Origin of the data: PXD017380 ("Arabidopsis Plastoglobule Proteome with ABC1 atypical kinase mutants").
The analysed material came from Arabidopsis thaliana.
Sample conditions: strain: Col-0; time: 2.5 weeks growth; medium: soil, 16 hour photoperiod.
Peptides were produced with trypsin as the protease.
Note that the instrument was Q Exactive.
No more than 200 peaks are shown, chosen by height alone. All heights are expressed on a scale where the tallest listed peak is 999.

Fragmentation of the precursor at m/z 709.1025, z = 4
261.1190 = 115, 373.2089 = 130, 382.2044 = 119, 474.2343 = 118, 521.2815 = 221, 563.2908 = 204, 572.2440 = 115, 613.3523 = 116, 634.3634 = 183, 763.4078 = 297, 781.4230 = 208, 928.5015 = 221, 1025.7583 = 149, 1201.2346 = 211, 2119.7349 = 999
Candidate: HTGPGILSMANAGPNTNGSQFFIC(pam)TVK [low, 40%]; alternatively something unlisted [low, 60%]
Observed mass: 2832.381 Da
Identified fragments:
b8	763.4078
y4	521.2815
y7	928.5015
y6	781.4230
b6	563.2908
y5	634.3634
b8-H2O^2	373.2089
b8^2	382.2044
b10-H2O^2	474.2343